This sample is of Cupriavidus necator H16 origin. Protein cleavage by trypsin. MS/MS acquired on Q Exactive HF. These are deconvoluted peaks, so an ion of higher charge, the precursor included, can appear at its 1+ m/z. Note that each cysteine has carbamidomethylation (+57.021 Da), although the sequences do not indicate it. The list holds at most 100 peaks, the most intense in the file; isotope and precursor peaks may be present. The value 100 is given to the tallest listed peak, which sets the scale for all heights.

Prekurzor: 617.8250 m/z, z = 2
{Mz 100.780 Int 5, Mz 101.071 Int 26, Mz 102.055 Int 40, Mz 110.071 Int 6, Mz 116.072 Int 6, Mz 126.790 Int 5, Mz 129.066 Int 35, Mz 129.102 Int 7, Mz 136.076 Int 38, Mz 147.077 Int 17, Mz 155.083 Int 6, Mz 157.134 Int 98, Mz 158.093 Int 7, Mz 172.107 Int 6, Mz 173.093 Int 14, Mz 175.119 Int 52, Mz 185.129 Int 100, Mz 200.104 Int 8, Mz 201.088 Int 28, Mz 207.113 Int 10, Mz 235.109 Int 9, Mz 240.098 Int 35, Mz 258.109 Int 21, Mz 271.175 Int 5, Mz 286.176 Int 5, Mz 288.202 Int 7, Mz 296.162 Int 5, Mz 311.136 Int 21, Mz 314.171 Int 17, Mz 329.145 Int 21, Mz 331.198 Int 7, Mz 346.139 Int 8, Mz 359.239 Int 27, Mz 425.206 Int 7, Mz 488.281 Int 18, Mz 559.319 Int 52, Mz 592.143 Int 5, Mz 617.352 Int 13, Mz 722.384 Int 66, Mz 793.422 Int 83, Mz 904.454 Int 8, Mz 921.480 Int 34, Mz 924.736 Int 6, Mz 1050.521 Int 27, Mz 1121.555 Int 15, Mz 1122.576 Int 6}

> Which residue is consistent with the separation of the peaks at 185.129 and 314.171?
Between the peaks lies a gap of 129.042, matching glutamate (E), for which the residue mass is 129.043.

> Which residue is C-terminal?
Arginine, symbol R.

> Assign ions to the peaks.
y1 (175.119) | y2 (288.202) | y3 (359.239) | y4 (488.281) | y5 (559.319) | y6 (722.384) | y7 (793.422) | y8 (921.480) | y9 (1050.521) | y10 (1121.555) | b2 (185.129) | b3 (314.171) | y1-17 (158.093) | y2-17 (271.175) | y8-17 (904.454) | b3-18 (296.162) | b4-17 (425.206) | a2 (157.134) | a3 (286.176) | internal-QA-28 (172.107) | internal-AE-28 (173.093) | internal-QA (200.104) | internal-AE (201.088) | internal-AY-28 (207.113) | internal-AY (235.109) | internal-EQ-18 (240.098) | internal-EQ (258.109) | internal-AEQ-18 (311.136) | internal-AEQ (329.145) | imm Q (101.071) | imm E (102.055) | imm Y (136.076)

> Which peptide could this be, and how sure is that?
LAEQAYAEALR (99%)

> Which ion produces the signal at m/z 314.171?
The peak at m/z 314.171 belongs to b3, i.e. the first 3 residues (LAE), charge 1+.